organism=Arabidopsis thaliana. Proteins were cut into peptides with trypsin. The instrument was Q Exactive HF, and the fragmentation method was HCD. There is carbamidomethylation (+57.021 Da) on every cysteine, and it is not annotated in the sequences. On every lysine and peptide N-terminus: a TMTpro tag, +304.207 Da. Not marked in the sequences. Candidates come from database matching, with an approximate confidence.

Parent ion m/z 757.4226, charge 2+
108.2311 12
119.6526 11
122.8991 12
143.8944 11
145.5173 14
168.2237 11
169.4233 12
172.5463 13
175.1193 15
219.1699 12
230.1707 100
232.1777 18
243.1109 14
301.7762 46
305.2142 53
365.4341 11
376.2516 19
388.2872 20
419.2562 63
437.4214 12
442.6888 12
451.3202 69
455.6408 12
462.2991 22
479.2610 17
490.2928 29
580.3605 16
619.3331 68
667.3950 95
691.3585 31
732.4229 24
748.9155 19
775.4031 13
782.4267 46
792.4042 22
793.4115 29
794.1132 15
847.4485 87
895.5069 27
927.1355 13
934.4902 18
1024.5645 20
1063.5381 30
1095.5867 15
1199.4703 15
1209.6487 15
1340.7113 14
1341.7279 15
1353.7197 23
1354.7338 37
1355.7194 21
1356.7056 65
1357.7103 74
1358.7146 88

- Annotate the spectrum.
  cleaved tag 305.21; b(1) 419.26; y(1) 451.32; a(2) 462.30; b(2) 490.29; y(2) 580.36; b(3) 619.33; y(3) 667.40; b(4) 732.42; parent-NH3++ 748.92; y(4) 782.43; b(5) 847.45; y(5) 895.51; b(6) 934.49; y(6) 1024.56; b(7) 1063.54; y(7) 1095.59

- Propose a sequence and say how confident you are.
  NAELDSEK
P(correct): 99%

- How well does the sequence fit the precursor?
  Theory gives m/z 757.4213; the error is then +1.7 ppm.

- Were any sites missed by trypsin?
  No, none.